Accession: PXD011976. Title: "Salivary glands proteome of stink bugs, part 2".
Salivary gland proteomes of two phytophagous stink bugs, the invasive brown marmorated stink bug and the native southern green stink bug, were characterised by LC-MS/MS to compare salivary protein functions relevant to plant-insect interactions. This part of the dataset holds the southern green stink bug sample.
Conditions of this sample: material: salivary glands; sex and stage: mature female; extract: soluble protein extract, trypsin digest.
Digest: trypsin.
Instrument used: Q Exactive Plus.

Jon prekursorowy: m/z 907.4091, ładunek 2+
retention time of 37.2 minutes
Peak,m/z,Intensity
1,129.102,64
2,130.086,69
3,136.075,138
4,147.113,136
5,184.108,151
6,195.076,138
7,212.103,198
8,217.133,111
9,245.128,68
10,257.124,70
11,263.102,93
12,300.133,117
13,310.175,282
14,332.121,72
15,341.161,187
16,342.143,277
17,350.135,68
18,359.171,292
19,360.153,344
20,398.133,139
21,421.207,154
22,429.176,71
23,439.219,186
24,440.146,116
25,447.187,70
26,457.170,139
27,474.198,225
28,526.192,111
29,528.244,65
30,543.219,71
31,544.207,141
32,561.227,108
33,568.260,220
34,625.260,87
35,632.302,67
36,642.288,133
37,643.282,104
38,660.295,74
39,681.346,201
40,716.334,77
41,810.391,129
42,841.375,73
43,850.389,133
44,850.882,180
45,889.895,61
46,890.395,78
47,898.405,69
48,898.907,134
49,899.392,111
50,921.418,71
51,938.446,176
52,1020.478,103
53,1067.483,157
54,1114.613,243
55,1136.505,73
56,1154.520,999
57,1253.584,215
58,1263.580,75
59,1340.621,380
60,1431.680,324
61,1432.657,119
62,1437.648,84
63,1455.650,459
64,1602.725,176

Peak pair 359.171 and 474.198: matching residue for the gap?
Peak-to-peak difference 115.027; matches aspartate (D), residue mass 115.027.

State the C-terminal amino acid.
Lysine, symbol K.

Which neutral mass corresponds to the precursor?
The value is 1812.804 Da, the product of (m/z − 1.00728) and 2.

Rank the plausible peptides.
NPFDSVSEQELEEYK (confident)

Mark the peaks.
147.113: y1 | 310.175: y2 | 439.219: y3 | 568.260: y4 | 681.346: y5 | 810.391: y6 | 938.446: y7 | 1067.483: y8 | 1154.520: y9 | 1253.584: y10 | 1340.621: y11 | 1455.650: y12 | 1602.725: y13 | 850.389: y14(2+) | 212.103: b2 | 359.171: b3 | 474.198: b4 | 561.227: b5 | 660.295: b6 | 129.102: y1-H2O | 130.086: y1-NH3 | 421.207: y3-H2O | 921.418: y7-NH3 | 1136.505: y9-H2O | 1437.648: y12-H2O | 841.375: y14-H2O(2+) | 195.076: b2-NH3 | 341.161: b3-H2O | 342.143: b3-NH3 | 457.170: b4-NH3 | 543.219: b5-H2O | 544.207: b5-NH3 | 642.288: b6-H2O | 184.108: a2 | 632.302: a6 | 898.405: p-H2O(2+) | 898.907: p-NH3(2+) | 217.133: internal PF-CO | 245.128: internal PF | 263.102: internal FD | 332.121: internal FDS-H2O | 350.135: internal FDS | 360.153: internal PFD | 447.187: internal PFDS | 136.075: Imm-Y